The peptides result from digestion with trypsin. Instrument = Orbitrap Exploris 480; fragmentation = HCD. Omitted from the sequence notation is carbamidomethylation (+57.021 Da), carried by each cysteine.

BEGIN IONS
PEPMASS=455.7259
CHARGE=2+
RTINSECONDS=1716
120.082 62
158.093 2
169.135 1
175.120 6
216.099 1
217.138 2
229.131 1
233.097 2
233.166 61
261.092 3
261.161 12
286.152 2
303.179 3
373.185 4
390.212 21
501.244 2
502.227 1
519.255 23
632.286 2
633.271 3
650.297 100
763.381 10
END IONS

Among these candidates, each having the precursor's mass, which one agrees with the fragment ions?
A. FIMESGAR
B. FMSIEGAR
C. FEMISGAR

Result: A, FIMESGAR. Totals of matched b and y ions: 7 for A, 3 for B and 4 for C.

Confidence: firm
Peak labels: 650.297 y6, 120.082 imm(F), 233.166 a2, 519.255 y5, 390.212 y4, 261.161 b2, 763.381 y7, 175.120 y1, 373.185 y4-NH3, 633.271 y6-NH3, 261.092 internal ME, 303.179 y3, 632.286 y6-H2O, 501.244 y5-H2O, 158.093 y1-NH3, 233.097 internal ME-CO, 286.152 y3-NH3, 502.227 y5-NH3, 229.131 y2-NH3, 216.099 internal SGA